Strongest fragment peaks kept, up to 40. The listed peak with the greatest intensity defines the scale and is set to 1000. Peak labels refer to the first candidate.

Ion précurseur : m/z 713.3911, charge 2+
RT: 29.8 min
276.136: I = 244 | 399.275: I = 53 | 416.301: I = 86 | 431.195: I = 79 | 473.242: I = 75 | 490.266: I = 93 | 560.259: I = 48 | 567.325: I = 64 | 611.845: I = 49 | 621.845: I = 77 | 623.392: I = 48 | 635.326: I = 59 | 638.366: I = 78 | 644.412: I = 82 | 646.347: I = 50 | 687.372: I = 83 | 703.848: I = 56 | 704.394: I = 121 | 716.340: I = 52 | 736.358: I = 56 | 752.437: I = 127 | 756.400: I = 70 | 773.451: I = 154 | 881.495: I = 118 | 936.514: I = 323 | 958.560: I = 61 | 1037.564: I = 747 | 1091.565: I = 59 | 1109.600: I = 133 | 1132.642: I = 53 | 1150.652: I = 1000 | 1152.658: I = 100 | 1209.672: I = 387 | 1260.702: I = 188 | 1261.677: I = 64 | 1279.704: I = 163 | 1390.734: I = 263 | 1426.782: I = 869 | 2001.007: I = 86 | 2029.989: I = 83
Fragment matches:
416.301 y3 +LKR
644.412 y5 +EV
773.451 y6 +E
936.514 y7 +Y
1037.564 y8 +T
1150.652 y9 +L
276.136 b2 +FQ
490.266 b4 +LT
399.275 y3-NH3
1132.642 y9-H2O
567.325 y9-NH3^2+
1260.702 y10-H2O
1261.677 y10-NH3
473.242 b4-NH3
635.326 b5-H2O
704.394 p-H2O^2+
Interpretation: FQLTYEEVLKR, 0.99
Mods: none | Molecular formula: C66H104N16O19 | Calculated mass: 1424.7664 Da | Matched intensity: 52% | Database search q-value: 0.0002 | Species: Homo sapiens | Measured neutral mass: 1424.768 Da | Peptide ends: one end was not made by the enzyme | Order taken from the database: F1-Q2, E7-V8, L9-R11

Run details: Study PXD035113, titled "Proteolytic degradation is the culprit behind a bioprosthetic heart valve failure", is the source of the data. The biological source of the sample is Homo sapiens. Digestion was done with trypsin. Instrument = maXis.